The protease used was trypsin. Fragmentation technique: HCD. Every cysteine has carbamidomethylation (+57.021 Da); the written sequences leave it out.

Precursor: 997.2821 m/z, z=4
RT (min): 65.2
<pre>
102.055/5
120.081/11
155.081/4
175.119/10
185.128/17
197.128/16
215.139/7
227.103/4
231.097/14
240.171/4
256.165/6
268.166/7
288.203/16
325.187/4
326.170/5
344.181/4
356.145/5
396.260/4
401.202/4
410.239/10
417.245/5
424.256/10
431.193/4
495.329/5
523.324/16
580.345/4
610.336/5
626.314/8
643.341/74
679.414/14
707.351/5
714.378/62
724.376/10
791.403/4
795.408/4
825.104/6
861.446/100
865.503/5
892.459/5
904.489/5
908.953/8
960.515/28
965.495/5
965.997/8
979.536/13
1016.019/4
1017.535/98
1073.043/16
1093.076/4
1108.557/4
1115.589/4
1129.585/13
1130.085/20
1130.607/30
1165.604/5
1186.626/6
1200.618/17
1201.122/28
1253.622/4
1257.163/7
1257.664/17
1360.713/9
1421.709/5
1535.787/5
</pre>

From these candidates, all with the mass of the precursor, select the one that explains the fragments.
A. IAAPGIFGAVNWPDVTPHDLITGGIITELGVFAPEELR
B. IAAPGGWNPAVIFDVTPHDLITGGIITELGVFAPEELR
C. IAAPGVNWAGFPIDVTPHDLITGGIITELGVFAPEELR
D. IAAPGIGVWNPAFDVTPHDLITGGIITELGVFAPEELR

IAAPGIGVWNPAFDVTPHDLITGGIITELGVFAPEELR, candidate D. Matched b and y fragment ions: 17 for A, 16 for B, 16 for C and 19 for D.

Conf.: 0.99
Identified fragments: 102.055 Imm-E, 120.081 Imm-F, 155.081 int(PG), 175.119 y1, 185.128 b2, 197.128 int(IT-18), 215.139 int(IT), 227.103 int(PE), 231.097 int(TE), 256.165 b3, 268.166 int(PGI), 288.203 y2, 325.187 int(PGIG), 326.170 int(ITE-18), 344.181 int(ITE), 356.145 int(PEE), 401.202 int(TELG), 410.239 b5, 417.245 y3, 424.256 int(PGIGV), 431.193 int(PAFD), 495.329 a6, 523.324 b6, 580.345 b7, 610.336 int(PGIGVW), 626.314 y5-17, 643.341 y5, 679.414 b8, 714.378 y6, 861.446 y7, 960.515 y8, 979.536 b10, 1017.535 y9, 1093.076 b21(2+), 1200.618 b24(2+), 1201.122 b24(2+) 13C, 1257.163 b25(2+), 1257.664 b25(2+) 13C, 1360.713 y12